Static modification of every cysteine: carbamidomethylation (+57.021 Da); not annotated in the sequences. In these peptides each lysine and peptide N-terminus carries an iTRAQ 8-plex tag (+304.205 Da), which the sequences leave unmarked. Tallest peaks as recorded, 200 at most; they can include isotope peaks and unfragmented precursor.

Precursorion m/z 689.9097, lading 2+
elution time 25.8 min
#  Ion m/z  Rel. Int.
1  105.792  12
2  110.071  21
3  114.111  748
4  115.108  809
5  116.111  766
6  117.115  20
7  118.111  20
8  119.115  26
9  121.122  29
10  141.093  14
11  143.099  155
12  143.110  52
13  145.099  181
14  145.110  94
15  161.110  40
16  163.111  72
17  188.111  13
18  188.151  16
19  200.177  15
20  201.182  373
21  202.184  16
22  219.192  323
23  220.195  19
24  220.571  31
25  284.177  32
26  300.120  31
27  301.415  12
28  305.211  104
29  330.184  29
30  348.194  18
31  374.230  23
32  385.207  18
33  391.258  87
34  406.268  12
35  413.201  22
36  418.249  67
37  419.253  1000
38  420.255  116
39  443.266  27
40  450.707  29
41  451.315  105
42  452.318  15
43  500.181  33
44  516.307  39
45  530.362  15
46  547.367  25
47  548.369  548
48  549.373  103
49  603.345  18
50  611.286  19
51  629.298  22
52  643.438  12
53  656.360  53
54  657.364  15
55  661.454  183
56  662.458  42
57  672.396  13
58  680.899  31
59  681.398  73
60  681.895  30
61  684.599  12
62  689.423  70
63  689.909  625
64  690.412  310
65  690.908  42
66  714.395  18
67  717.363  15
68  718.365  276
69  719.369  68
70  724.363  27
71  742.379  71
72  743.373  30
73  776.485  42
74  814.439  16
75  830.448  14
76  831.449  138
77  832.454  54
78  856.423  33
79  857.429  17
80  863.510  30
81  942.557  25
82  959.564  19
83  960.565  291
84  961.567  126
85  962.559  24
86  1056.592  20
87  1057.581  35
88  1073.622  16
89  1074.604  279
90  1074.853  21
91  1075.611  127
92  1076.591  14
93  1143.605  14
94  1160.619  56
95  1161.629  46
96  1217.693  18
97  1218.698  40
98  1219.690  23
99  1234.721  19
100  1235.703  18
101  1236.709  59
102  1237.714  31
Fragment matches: 451.315 [y1 +K]; 548.369 [y2 +P]; 661.454 [y3 +L]; 776.485 [y4 +D]; 863.510 [y5 +S]; 960.565 [y6 +P]; 419.253 [b1 +N]; 516.307 [b2 +P]; 603.345 [b3 +S]; 718.365 [b4 +D]; 831.449 [b5 +L]; 530.362 [y2-18]; 643.438 [y3-18]; 942.557 [y6-18]; 391.258 [a1]; 680.899 [precursor-18^2+]; 681.398 [precursor-17^2+]; 689.909 [precursor^2+]; 300.120 [internal PSD]; 413.201 [internal PSDL]; 305.211 [cleaved tag]; 114.111 [reporter]; 115.108 [reporter]; 116.111 [reporter]; 117.115 [reporter]; 118.111 [reporter]; 119.115 [reporter]; 121.122 [reporter]; 420.255 [b1 M+1]; 452.318 [y1 M+1]; 549.373 [y2 M+1]; 662.458 [y3 M+1]; 681.895 [precursor-17^2+ M+1]; 690.412 [precursor^2+ M+1]; 690.908 [precursor^2+ M+2]; 719.369 [b4 M+1]; 832.454 [b5 M+1]; 961.567 [y6 M+1]
Best hit: NPSDLPK
Match confidence: confident, 99%
Alternative assignments: none in contention
Modified residues: only the fixed ones
Share of listed intensity explained: 69%
Backbone bonds with an ion: 6 of 6
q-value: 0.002
Precursor neutral mass: 1377.805 Da
Stretches of unproven order: none

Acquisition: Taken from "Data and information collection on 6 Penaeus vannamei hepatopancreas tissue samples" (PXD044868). The biological source of the sample is Penaeus vannamei. Sample conditions: material: hepatopancreas; treatment: white spot syndrome virus infection; time: 12 h post infection. Protease: trypsin. MS instrument: Q Exactive HF.